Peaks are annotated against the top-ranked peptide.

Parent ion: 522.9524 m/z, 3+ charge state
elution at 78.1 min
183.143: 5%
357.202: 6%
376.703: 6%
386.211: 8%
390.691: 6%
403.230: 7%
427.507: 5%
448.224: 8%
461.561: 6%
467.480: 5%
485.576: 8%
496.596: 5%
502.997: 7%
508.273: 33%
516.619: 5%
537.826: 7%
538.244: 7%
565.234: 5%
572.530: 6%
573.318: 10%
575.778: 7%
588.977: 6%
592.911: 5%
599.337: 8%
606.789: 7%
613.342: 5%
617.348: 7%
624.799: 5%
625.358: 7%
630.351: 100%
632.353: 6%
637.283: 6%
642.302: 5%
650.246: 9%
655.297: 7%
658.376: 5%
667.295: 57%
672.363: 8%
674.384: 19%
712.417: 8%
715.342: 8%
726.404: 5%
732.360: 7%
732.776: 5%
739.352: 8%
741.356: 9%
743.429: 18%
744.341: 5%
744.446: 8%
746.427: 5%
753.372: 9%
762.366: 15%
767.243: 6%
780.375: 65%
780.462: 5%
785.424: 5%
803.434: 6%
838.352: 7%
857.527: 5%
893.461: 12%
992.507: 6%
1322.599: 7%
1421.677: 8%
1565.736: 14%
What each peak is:
403.230	y4
617.348	y6
674.384	y7
667.295	b6
780.375	b7
390.691	b7^2+
893.461	b8
386.211	y4-NH3
599.337	y6-H2O
762.366	b7-H2O
Possible identities:
  KQSLGELIGTLNAAK + an aluminium ion in place of three protons (+23.958 Da) (site open) - 0.40

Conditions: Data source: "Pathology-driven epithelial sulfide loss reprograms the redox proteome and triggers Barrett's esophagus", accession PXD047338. The biological material was derived from Homo sapiens. Conditions of this sample: material: esophageal biopsy. The protease here was trypsin. Instrument = timsTOF Pro 2.